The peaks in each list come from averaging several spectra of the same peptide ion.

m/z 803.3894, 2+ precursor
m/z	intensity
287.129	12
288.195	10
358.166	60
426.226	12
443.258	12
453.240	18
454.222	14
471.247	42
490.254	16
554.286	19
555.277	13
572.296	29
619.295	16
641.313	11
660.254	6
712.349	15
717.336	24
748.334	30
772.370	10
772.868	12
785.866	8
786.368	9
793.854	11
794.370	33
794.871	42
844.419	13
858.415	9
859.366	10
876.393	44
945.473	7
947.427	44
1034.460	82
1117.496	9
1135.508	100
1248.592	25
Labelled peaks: y2 at 288.195 | y4 at 490.254 | y5 at 619.295 | y6 at 748.334 | y7 at 876.393 | y8 at 947.427 | y9 at 1034.460 | y10 at 1135.508 | y11 at 1248.592 | y13^2 at 717.336 | b3 at 287.129 | b4 at 358.166 | b5 at 471.247 | b6 at 572.296 | b9 at 858.415 | y7-NH3 at 859.366 | y10-H2O at 1117.496 | b5-H2O at 453.240 | b5-NH3 at 454.222 | b6-H2O at 554.286 | b7-H2O at 641.313 | b8-H2O at 712.349 | a5 at 443.258 | precursor-H2O^2 at 794.370 | precursor-NH3^2 at 794.871
Sequences that fit: {"TANALTSAQEESDLR": "99%"}
Mods: none
Theoretical neutral mass: 1604.7642 Da
Intensity explained: 88%
Bonds covered: 11 of 14

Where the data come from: Origin (species): Zea mays. Fragmentation was done with CID.